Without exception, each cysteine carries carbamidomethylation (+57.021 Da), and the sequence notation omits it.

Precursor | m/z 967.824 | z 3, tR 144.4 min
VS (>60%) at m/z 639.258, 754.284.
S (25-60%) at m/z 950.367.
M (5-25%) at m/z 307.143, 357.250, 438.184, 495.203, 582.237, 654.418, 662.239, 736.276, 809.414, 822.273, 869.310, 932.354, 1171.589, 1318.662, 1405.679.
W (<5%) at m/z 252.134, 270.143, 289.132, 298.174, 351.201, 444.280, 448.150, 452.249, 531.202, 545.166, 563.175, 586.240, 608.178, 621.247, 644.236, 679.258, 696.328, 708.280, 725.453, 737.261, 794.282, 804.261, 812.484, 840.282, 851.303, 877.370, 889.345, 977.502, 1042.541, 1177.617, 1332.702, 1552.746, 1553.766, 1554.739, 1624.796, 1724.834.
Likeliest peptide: HKSDVEIPATVTAFSFEDDSAPLSPLK, probability 0.99
Modifications: none
Molecular formula: C130H201N31O44
Calculated mass: 2900.4444 Da
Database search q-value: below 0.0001
Protein: Gamma-adducin (Add3, Q9QYB5)
Observed mass: 2900.450 Da
Stretches of unproven order: H1-E6, P8-A9, T10-V11, T12-A13, S15-F16, P22-L23, P25-K27
Peaks accounted for: y3 (357.250), y4 (444.280), y6 (654.418), b6 (696.328), y7 (725.453), b7 (809.414), y8 (812.484), b9 (977.502), y10 (1042.541), y11 (1171.589), b11 (1177.617), y13 (1405.679), y14 (1552.746), y16 (1724.834)

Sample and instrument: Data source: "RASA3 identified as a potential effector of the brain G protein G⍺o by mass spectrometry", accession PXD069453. The sample was prepared from Mus musculus. Recorded for this sample: material: whole brain lysate immunoprecipitate; treatment: anti-Gαo IP, GTPγS; dose: 100 µM nucleotide; extract: gel plug in-gel tryptic digest. Proteins were digested with trypsin. Instrument | Q Exactive Plus.